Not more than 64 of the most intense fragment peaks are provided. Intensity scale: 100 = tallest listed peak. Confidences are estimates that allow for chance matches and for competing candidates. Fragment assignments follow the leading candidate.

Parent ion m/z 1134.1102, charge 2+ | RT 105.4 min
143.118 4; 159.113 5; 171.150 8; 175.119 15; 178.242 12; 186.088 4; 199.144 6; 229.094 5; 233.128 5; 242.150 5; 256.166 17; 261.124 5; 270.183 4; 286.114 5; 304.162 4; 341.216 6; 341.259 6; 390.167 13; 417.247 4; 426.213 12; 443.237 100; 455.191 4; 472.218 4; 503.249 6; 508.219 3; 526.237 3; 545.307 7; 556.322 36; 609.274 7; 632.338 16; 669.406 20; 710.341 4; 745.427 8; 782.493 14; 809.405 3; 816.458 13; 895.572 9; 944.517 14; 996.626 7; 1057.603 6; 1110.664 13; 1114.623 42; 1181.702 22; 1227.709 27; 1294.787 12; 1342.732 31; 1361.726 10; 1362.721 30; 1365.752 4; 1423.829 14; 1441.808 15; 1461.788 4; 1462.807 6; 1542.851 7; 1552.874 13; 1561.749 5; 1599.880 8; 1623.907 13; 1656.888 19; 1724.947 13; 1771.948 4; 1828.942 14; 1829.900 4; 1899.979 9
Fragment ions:
159.113 a(2)
175.119 y(1)
186.088 AN internal
229.094 NN internal
286.114 NNG internal
426.213 y(4)-NH3
443.237 y(4)
455.191 b(5)-NH3
472.218 b(5)
556.322 y(5)
669.406 y(6)
782.493 y(7)
895.572 y(8)
996.626 y(9)
1110.664 y(10)
1181.702 y(11)
1294.787 y(12)
1423.829 y(13)
1552.874 y(14)
1623.907 y(15)
1724.947 y(16)
Candidate sequences:
1. SVNNGATAEELANTLLLLPGNR (0.90)
Molecular formula: C96H163N29O34
Precursor error: +6.2 ppm
Explained intensity: 44%
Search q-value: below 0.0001
Protein's organism: Moorella thermoacetica
Stretches of unproven order: S1-G5, P19-N21
Further peaks fit a co-eluting peptide: VVGLAGDGGTVDIGLQALSGAIER (2+, m/z 1134.61): b(2) 199.144, b(3) 256.166, y(2) 304.162, y(3) 417.247, y(5) 545.307, y(6) 632.338, y(7) 745.427, y(8) 816.458, y(9) 944.517, y(10) 1057.603, y(11) 1114.623, y(12) 1227.709, y(13) 1342.732, y(14) 1441.808, y(15) 1542.851, y(16) 1599.880, y(17) 1656.888, y(19) 1828.942, y(20) 1899.979

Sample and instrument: The sample is from Moorella thermoacetica ATCC 39073. Sample conditions: strain: ATCC 39073. The protease used was trypsin. Instrument: Orbitrap Fusion Lumos (fragmentation by HCD).